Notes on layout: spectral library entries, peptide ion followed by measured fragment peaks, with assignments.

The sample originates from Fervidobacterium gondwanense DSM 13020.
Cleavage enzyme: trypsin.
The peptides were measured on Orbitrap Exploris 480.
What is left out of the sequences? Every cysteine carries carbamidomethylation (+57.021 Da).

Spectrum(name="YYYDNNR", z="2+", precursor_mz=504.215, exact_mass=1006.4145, mzs=np.array([127.808,128.165,136.076,149.045,150.044,167.056,168.056,175.119,189.271,221.084,222.084,226.553,229.480,239.094,254.120,272.136,281.051,289.162,299.063,299.139,301.060,326.969,327.131,344.977,359.028,360.029,361.024,374.174,400.986,403.205,415.036,416.035,418.996,518.231,664.269,681.295,844.358]), intensities=np.array([20,16,1000,157,37,183,23,60,16,32,15,300,21,49,17,23,86,19,278,358,100,16,22,58,31,67,23,17,49,140,63,112,65,107,37,468,146]), ann=["","","immonium Y","","","","","y(1)","","","","","","","","y(2)-NH3","","y(2)","","a(2)","","","b(2)","","","","","","","y(3)","","","","y(4)","y(5)-NH3","y(5)","y(6)"])
Probability: 0.99

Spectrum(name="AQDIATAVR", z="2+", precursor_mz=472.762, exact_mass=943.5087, mzs=np.array([141.290,166.049,175.119,178.054,183.077,200.103,226.530,226.561,256.166,315.129,446.275,467.753,517.308,613.005,630.392,675.333,745.419,856.458,892.256]), intensities=np.array([92,120,151,91,222,225,165,1000,87,275,118,82,438,82,316,83,691,185,91]), ann=["","","y(1)","","b(2)-NH3","b(2)","","","","b(3)","y(4)","","y(5)","","y(6)","","y(7)","y(8)-NH3",""])
Probability: 0.99

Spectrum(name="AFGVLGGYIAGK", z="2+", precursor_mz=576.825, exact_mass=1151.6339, mzs=np.array([120.081,129.102,149.045,167.055,191.118,204.134,219.113,221.085,226.537,226.569,239.095,275.172,276.135,281.052,285.008,299.062,334.481,347.208,355.070,391.195,400.984,415.035,418.993,582.550,665.357,778.446,800.676,934.537,935.529]), intensities=np.array([432,192,128,133,453,92,210,189,545,561,272,218,257,122,289,266,71,129,1000,115,78,173,163,69,235,251,72,183,145]), ann=["immonium F","y(1)-H2O","","","a(2)","y(2)","b(2)","","","","","y(3)","b(3)","","","","","","","int. LGGY","","","","","y(7)","y(8)","","y(10)",""])
Probability: 0.99

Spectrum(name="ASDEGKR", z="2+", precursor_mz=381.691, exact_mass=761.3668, mzs=np.array([127.976,129.102,131.082,141.066,157.061,158.965,159.077,175.071,175.119,186.124,203.066,226.539,226.570,236.138,242.299,245.142,254.111,256.094,287.932,296.263,302.656,305.899,306.895,324.893,337.168,346.172,351.161,360.236,363.899,472.250,489.278,595.085,604.305,673.325,674.319,691.337,697.254]), intensities=np.array([60,163,666,105,75,77,437,86,366,77,189,399,292,202,59,172,111,182,61,57,348,169,89,64,121,649,88,571,70,94,680,58,1000,95,62,515,65]), ann=["","","a(2)","b(2)-H2O","","","b(2)","int. SD-CO","y(1)","int. GK","int. SD","","","y(4)-H2O++","","y(4)++","","b(3)-H2O","","","y(5)++","","","","y(6)-H2O++","y(6)++","","y(3)","","y(4)-NH3","y(4)","","y(5)","y(6)-H2O","","y(6)",""])
Probability: 0.99